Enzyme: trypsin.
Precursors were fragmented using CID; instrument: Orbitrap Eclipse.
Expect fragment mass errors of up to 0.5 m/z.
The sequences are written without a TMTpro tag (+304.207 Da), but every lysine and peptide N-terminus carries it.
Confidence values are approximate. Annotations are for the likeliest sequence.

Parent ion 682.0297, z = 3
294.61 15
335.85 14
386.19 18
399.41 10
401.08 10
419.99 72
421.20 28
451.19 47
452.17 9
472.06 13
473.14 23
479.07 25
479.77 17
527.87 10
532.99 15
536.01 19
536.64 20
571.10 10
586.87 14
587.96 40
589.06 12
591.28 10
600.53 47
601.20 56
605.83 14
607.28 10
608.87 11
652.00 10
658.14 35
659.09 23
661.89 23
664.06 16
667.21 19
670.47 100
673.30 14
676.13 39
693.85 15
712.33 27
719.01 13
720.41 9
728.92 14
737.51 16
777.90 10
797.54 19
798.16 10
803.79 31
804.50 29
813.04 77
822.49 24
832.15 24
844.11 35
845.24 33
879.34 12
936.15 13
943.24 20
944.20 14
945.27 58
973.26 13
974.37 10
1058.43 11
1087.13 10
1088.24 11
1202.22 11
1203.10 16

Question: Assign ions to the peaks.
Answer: 401.08 y3, 472.06 y4, 571.10 y5, 658.14 y6, 844.11 y7, 973.26 y8, 1202.22 y10, 813.04 y14++, 419.99 b1, 532.99 b2, 386.19 b4++, 479.07 b6++, 600.53 b8++, 693.85 b9++, 737.51 b10++, 822.49 b12++, 777.90 b11-H2O++, 676.13 precursor-H2O+++

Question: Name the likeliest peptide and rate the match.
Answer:
* DLHTADNEWSVALLR - 99%

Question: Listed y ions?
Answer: y3, y4, y5, y6, y7, y8, y10 and y14.

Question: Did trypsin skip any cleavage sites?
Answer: Zero.